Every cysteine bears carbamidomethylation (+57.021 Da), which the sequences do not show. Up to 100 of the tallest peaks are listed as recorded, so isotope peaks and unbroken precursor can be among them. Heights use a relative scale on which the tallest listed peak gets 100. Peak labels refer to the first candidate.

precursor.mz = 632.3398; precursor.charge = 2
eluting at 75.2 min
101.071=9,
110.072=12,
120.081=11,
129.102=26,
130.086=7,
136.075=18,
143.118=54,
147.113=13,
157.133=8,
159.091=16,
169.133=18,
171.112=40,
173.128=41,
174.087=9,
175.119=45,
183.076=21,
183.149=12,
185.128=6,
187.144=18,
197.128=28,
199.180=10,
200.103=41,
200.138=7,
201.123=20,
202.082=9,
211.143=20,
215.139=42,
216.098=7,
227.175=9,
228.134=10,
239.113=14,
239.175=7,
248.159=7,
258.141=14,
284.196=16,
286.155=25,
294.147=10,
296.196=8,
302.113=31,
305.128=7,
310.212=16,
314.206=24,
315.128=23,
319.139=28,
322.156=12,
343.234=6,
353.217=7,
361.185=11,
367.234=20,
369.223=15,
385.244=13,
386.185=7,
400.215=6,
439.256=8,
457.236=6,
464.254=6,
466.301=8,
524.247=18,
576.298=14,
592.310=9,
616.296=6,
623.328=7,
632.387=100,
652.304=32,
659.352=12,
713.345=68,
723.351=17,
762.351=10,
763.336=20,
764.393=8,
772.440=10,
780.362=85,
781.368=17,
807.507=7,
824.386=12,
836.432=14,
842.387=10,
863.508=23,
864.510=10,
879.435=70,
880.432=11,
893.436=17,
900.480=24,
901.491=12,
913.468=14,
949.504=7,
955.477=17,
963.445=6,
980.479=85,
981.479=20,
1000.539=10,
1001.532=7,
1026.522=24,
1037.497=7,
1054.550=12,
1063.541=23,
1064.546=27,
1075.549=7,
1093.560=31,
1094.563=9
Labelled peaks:
mz,ion
101.071,immonium Q
136.075,immonium Y
143.118,a_2
171.112,b_2
175.119,y_1
284.196,b_3
296.196,internal-LTV-H2O
314.206,internal-LTV
361.185,y_3
367.234,b_4-H2O
385.244,b_4
466.301,b_5-H2O
524.247,y_4
623.328,parent-H2O++
652.304,y_5
762.351,y_6-H2O
763.336,y_6-NH3
780.362,y_6
781.368,y_6 13C
879.435,y_7
880.432,y_7 13C
963.445,y_8-NH3
980.479,y_8
981.479,y_8 13C
1075.549,y_9-H2O
1093.560,y_9
1094.563,y_9 13C
Best candidate: GILTVQQYADR [0.99]
Theoretical neutral mass: 1262.6619 Da
Bond coverage: 8 of 10
Order taken from the database: G1-I2, A9-D10
Likely co-fragmented peptide: LPVLEPPEQDK, charge 2, m/z 632.84; its peaks: y_1 147.113, b_2 211.143, b_3 310.212, y_5 616.296, y_6 713.345, y_7 842.387, y_8 955.477

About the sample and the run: Proteins were subjected to digestion with trypsin. Acquired with HCD fragmentation.